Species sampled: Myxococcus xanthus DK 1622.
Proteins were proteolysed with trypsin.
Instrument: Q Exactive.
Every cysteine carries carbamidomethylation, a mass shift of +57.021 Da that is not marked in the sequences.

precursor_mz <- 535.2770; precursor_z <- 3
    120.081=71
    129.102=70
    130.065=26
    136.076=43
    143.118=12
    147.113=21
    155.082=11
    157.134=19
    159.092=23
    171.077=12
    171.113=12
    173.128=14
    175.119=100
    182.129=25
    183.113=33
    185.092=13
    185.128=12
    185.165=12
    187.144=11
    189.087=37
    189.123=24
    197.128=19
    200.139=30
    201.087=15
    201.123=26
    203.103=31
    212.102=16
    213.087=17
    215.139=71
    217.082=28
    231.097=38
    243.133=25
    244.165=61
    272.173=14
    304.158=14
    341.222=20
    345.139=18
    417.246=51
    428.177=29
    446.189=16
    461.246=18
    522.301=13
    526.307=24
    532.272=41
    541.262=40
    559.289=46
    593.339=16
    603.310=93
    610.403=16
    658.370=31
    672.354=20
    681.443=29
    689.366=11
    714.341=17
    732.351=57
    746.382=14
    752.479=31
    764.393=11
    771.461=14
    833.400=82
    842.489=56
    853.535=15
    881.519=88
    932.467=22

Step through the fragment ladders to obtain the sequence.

Given a precursor m/z of 535.2770 and a charge of 3+, the neutral mass equals 1602.809 Da.

Take water plus a proton (19.018) as the start and read the y series from the C-terminus:
y1 175.119: +156.101 = R
y2 304.158: +129.039 = E
y3 417.246: +113.088 = L/I
y4 532.272: +115.026 = D
y5 603.310: +71.038 = A
y6 732.351: +129.041 = E
y7 833.400: +101.049 = T
y8 932.467: +99.067 = V
Gap between the last y ion and the whole peptide (MH+): 671.35 = unidentified residues

b series, N-terminal residue first, counted from a proton (1.007):
b2 217.082: +216.075 = a gap consistent with D + T, or E + S
b3 345.139: +128.057 = Q
b4 446.189: +101.050 = T
b6 672.354: +226.165 = perhaps L/I + L/I

Sequence with mass gaps: [216.075 Da]QT[226.165 Da]VTEADLER. I and L are not distinguished.

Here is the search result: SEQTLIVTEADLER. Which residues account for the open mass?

Gap 216.075 -> SE (216.075)
Gap 226.165 -> LI (226.168)
Whole peptide: calculated 1602.810 Da, measured 1602.809.

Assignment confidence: 0.99
Ions assigned:
* 175.119 = y_1+
* 189.087 = a_2+
* 217.082 = b_2+
* 304.158 = y_2+
* 345.139 = b_3+
* 417.246 = y_3+
* 428.177 = b_4-H2O+
* 446.189 = b_4+
* 532.272 = y_4+
* 541.262 = b_5-H2O+
* 603.310 = y_5+
* 672.354 = b_6+
* 714.341 = y_6-H2O+
* 732.351 = y_6+
* 833.400 = y_7+
* 932.467 = y_8+